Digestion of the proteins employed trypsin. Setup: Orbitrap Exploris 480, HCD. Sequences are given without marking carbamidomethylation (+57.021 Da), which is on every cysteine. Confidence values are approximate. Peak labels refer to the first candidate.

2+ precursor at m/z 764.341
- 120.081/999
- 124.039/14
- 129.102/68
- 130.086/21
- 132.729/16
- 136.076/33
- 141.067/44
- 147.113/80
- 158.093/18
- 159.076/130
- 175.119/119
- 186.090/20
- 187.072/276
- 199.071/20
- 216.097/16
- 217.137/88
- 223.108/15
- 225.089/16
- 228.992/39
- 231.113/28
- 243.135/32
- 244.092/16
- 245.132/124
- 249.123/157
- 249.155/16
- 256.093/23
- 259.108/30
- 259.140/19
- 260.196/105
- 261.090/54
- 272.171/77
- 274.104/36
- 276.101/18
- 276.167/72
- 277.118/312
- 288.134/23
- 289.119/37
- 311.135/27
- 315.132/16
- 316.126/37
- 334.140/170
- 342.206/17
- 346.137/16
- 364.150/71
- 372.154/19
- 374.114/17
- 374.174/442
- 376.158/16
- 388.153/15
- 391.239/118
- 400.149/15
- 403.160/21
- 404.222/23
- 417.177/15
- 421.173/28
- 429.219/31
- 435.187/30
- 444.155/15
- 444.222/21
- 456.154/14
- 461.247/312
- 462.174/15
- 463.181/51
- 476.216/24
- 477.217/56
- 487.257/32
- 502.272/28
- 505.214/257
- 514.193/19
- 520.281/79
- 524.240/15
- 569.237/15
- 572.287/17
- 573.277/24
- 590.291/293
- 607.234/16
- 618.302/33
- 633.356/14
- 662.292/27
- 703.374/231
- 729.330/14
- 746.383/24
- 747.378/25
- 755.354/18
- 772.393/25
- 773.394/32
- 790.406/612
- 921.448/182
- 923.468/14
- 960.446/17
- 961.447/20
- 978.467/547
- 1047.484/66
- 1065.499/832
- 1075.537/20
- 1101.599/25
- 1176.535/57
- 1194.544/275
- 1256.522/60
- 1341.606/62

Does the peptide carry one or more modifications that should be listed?
None to report.

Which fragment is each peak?
175.119 -> y1, 276.167 -> y2, 404.222 -> y3, 461.247 -> y4, 590.291 -> y5, 703.374 -> y6, 790.406 -> y7, 921.448 -> y8, 978.467 -> y9, 1065.499 -> y10, 1194.544 -> y11, 1341.606 -> y12, 187.072 -> b2, 334.140 -> b3, 463.181 -> b4, 607.234 -> b6, 158.093 -> y1-NH3, 259.140 -> y2-NH3, 444.222 -> y4-NH3, 772.393 -> y7-H2O, 961.447 -> y9-NH3, 1047.484 -> y10-H2O, 1176.535 -> y11-H2O, 316.126 -> b3-H2O, 159.076 -> a2, 435.187 -> a4, 243.135 -> internal LE, 249.123 -> internal EF-CO, 256.093 -> internal ESG-H2O, 259.108 -> internal EF-H2O, 274.104 -> internal ESG, 276.101 -> internal SGM, 277.118 -> internal EF, 315.132 -> internal EGQ, 346.137 -> internal FES-H2O, 364.150 -> internal FES, 421.173 -> internal FESG, 120.081 -> immonium F

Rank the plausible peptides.
GEFESGMSLEGQTR 99%

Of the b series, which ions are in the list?
b2, b3, b4 and b6.

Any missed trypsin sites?
The peptide contains none.